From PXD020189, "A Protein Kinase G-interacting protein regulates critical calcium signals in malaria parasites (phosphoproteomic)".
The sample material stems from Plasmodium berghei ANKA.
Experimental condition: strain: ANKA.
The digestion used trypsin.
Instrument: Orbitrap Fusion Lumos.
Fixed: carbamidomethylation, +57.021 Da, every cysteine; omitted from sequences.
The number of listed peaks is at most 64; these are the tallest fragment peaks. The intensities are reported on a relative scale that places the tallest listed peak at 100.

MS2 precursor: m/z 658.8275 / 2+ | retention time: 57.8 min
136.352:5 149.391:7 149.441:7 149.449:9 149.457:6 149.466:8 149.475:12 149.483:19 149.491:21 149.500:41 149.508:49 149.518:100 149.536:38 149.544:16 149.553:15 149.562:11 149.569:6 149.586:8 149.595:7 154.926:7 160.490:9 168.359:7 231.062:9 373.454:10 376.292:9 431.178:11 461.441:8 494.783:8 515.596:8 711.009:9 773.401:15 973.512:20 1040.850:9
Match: DDISLFDHLNK (good)
Mods: none
Formula: C58H89N15O20
Matched intensity: 10%
Backbone bonds with an ion: 4 of 10
Protein match: DNA-directed DNA polymerase (PBANKA_1129100, A0A509AL31)
Protein positions: 127-137
Order taken from the database: F6-K11
Matched peaks:
973.512 y8
773.401 y6
431.178 b4
231.062 b2